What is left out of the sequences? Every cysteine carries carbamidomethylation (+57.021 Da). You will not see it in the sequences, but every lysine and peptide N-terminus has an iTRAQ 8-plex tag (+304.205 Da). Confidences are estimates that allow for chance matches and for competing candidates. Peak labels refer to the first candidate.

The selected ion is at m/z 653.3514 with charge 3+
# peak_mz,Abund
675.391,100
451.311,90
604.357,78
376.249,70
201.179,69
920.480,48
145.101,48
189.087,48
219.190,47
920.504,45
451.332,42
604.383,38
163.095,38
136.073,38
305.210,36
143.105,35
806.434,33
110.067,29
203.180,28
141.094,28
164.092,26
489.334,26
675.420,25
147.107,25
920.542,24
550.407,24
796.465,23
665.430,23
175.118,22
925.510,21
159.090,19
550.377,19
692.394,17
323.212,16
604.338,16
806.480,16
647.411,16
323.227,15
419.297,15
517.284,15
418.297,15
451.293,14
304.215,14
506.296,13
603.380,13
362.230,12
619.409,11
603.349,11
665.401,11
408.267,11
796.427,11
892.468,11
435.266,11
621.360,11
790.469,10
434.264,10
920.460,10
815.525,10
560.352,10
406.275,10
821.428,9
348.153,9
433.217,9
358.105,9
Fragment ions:
y_1 451.311
y_2 550.377
y_3 665.401
y_4 796.465
y_5 925.510
b_1 376.249
b_2 489.334
b_3 604.357
b_4 675.391
b_5 806.434
b_6 920.480
y_3-H2O 647.411
whole tag 305.210
Likeliest peptide: ALN[+0.9840]AMNLEMDVK, confident
Chemical formula: C70[13C]14H144N20[15N]2O26S2
Theoretical neutral mass: 1957.0474 Da
Matched intensity: 35%
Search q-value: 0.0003
Observed mass: 1957.032 Da
Residues whose order the peaks leave open: none

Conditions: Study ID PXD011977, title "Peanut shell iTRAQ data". The sample analysed here came from Arachis hypogaea. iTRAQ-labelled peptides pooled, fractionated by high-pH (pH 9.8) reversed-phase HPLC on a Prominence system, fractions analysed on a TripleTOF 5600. Recorded for this sample: run type: fraction series; material: shell; extract: high-pH reversed-phase peptide fraction; itraq channels: mixed treatment conditions. The digest was prepared with trypsin. Instrument for these spectra: TripleTOF 5600.